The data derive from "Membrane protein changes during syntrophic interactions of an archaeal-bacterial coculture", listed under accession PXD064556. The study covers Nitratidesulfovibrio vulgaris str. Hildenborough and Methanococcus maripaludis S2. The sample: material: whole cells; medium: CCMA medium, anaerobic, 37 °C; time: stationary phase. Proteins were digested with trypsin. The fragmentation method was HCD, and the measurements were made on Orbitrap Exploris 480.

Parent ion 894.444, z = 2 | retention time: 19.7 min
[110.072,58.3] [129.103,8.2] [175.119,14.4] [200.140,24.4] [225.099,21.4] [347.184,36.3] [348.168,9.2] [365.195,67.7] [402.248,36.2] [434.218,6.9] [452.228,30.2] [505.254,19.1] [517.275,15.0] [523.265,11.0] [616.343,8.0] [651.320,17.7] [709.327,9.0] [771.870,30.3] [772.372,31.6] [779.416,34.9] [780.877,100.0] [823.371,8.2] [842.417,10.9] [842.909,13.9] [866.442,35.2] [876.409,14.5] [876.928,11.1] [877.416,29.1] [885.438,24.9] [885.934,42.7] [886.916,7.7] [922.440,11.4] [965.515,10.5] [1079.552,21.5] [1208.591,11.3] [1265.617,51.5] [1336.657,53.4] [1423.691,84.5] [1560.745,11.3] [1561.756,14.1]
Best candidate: NIHSAGENVSYVDLNR - 0.99
PTMs: none
Formula: C75H118N24O27
Theoretical neutral mass: 1786.8598 Da
Bonds covered: 13 of 15
Protein: Aspartyl/glutamyl-tRNA(Asn/Gln) amidotransferase subunit B (gatB, Q72AV5)
Taxon: Nitratidesulfovibrio vulgaris
Observed mass: 1786.873 Da
Fragment assignments:
| m/z | ion |
|---|---|
| 110.072 | imm. H |
| 175.119 | y1 |
| 200.140 | a2 |
| 225.099 | int. HS |
| 347.184 | b3-H2O |
| 348.168 | b3-NH3 |
| 365.195 | b3 |
| 402.248 | y3 |
| 434.218 | b4-H2O |
| 452.228 | b4 |
| 505.254 | b5-H2O |
| 517.275 | y4 |
| 523.265 | b5 |
| 616.343 | y5 |
| 709.327 | b7 |
| 771.870 | y14-H2O^2 |
| 772.372 | y14-NH3^2 |
| 779.416 | y6 |
| 780.877 | y14^2 |
| 823.371 | b8 |
| 866.442 | y7 |
| 885.438 | parent-H2O^2 |
| 885.934 | parent-NH3^2 |
| 922.440 | b9 |
| 965.515 | y8 |
| 1079.552 | y9 |
| 1208.591 | y10 |
| 1265.617 | y11 |
| 1336.657 | y12 |
| 1423.691 | y13 |
| 1560.745 | y14 |
| 1561.756 | y14 iso1 |